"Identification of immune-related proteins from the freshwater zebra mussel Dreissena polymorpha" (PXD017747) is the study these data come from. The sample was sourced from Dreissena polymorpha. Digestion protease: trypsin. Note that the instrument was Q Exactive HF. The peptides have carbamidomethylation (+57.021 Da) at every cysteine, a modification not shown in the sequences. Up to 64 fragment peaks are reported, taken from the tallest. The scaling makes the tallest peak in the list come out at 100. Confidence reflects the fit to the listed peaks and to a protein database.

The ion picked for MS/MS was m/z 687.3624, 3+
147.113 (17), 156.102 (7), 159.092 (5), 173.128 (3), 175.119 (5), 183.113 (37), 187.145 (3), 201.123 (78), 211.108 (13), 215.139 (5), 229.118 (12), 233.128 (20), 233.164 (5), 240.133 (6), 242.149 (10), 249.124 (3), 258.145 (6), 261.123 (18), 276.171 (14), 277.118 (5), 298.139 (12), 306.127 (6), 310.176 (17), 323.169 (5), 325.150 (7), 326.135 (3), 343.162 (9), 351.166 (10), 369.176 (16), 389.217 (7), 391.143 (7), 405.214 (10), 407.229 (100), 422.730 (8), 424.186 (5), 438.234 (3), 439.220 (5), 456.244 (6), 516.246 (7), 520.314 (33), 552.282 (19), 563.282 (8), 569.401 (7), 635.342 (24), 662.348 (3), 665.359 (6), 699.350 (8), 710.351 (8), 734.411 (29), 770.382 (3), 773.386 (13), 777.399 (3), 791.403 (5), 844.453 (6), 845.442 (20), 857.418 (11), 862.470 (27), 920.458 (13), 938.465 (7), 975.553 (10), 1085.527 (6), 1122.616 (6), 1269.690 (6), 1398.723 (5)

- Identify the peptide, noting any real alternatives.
  1) EVSAFKEFFIQVDLPYK (99%)

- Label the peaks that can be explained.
  147.113 -> y1 +K, 310.176 -> y2 +Y, 407.229 -> y3 +P, 520.314 -> y4 +L, 635.342 -> y5 +D, 734.411 -> y6 +V, 862.470 -> y7 +Q, 975.553 -> y8 +I, 1122.616 -> y9 +F, 1269.690 -> y10 +F, 1398.723 -> y11 +E, 229.118 -> b2 +EV, 662.348 -> b6, 791.403 -> b7 +E, 938.465 -> b8 +F, 1085.527 -> b9 +F, 389.217 -> y3-18, 844.453 -> y7-18, 845.442 -> y7-17, 422.730 -> y7-18^2+, 211.108 -> b2-18, 298.139 -> b3-18, 369.176 -> b4-18, 516.246 -> b5-18, 323.169 -> b6-17^2+, 773.386 -> b7-18, 920.458 -> b8-18, 201.123 -> a2, 233.128 -> PY-28 internal, 240.133 -> KE-18 internal, 242.149 -> IQ internal, 249.124 -> EF-28 internal, 258.145 -> KE internal, 261.123 -> PY internal, 276.171 -> FK internal, 277.118 -> EF internal, 343.162 -> QVD internal, 405.214 -> FKE internal, 424.186 -> EFF internal, 456.244 -> IQVD internal, 552.282 -> FKEF internal

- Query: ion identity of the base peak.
  At m/z 407.229: y3, corresponding to the last 3 residues (PYK), charge 1+.

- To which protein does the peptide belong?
  Uncharacterized protein (DPMN_187128, A0A9D4DMR7), residues 40 to 56; it is shared, with other genes numbering 2.

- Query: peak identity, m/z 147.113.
  The signal at m/z 147.113 corresponds to y1, namely the last residue (K), charge 1+.